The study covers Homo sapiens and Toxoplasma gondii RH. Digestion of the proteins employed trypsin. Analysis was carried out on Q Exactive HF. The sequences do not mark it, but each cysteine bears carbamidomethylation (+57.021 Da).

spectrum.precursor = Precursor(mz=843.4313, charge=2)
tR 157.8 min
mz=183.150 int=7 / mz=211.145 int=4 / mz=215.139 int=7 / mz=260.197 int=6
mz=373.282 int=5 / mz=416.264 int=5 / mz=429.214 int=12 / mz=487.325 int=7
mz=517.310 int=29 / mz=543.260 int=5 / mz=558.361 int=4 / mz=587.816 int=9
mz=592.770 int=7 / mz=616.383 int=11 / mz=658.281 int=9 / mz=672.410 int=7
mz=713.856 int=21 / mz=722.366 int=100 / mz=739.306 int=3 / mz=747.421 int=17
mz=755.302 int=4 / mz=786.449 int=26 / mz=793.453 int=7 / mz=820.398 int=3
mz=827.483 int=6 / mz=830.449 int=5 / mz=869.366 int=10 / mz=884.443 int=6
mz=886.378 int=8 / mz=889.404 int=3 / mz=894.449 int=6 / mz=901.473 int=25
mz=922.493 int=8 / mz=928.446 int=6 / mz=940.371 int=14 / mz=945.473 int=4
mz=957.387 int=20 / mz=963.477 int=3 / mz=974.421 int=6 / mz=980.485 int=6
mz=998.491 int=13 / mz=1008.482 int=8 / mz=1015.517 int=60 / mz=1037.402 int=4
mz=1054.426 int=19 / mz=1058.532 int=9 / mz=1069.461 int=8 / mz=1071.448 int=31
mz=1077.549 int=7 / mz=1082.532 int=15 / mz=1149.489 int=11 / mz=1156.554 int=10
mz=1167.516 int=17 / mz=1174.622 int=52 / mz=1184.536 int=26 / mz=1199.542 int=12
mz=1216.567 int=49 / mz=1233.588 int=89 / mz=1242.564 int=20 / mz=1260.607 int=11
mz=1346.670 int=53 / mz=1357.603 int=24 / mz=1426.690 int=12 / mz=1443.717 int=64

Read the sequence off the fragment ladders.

Precursor record: m/z 843.4313 | charge 2+ | neutral mass 1684.848 Da.

Series: y; read from: C-terminus; start: water plus a proton (19.018):
y2 260.197: +241.179 = a mass that would fit K + L/I
y3 373.282: +113.085 = L/I
y4 487.325: +114.043 = N
y5 558.361: +71.036 = A
y6 672.410: +114.049 = N
y7 786.449: +114.039 = N
y8 901.473: +115.024 = D
y9 1015.517: +114.044 = N
y(n) 1233.588: +218.071 = a mass that would fit A + M(+15.99), or M + S
y(n) 1346.670: +113.082 = L/I
y(n) 1443.717: +97.047 = P
Beyond the last y ion, up to the whole peptide (MH+): 242.14 = a mass that would fit E + L/I, or K + N

Sequence with mass gaps: <gap 242.14>PL<gap 218.071>NDNNANL<gap 241.179>. L stands for leucine or isoleucine, which have the same mass.

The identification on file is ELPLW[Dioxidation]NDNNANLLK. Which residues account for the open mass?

Gap 242.14 -> EL (242.127)
Gap 218.071 -> W[Dioxidation] (218.069)
Gap 241.179 -> LK (241.179)
The peptide's calculated mass is 1684.842 Da.

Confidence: strong, 90%
Peak assignments: 260.20 (y2), 373.28 (y3), 487.33 (y4), 558.36 (y5), 672.41 (y6), 786.45 (y7), 901.47 (y8), 1015.52 (y9), 1233.59 (y10), 1346.67 (y11), 1443.72 (y12), 722.37 (y12²⁺), 1199.54 (b10), 884.44 (y8-NH3), 998.49 (y9-NH3), 1216.57 (y10-NH3), 1426.69 (y12-NH3), 713.86 (y12-NH3²⁺), 215.14 (a2), 183.15 (internal LP-CO), 211.15 (internal LP), 429.21 (internal PLW[Dioxidation]), 543.26 (internal PLW[Dioxidation]N), 658.28 (internal PLW[Dioxidation]ND)